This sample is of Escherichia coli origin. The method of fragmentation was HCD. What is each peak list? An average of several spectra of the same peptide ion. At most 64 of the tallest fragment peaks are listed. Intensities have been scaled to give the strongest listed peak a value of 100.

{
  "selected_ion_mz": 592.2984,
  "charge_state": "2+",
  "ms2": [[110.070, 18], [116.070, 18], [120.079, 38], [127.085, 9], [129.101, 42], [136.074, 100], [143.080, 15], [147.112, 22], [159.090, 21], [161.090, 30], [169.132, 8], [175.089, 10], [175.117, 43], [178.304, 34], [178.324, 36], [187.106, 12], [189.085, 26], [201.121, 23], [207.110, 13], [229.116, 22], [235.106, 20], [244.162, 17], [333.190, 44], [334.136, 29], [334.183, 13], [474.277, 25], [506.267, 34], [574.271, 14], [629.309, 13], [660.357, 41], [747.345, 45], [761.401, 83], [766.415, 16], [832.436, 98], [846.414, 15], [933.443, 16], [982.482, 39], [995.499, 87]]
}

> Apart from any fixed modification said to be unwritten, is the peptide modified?
No reportable modification.

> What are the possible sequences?
STYATWWIR
Est. probability: 99%

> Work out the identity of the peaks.
y1 (175.117) | y3 (474.277) | y4 (660.357) | y5 (761.401) | y6 (832.436) | y7 (995.499) | b2 (189.085) | b3-H2O (334.136) | a2 (161.090) | int YA-CO (207.110) | int YA (235.106) | Y immonium (136.074) | W immonium (159.090)

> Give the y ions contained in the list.
y1, y3, y4, y5, y6 and y7.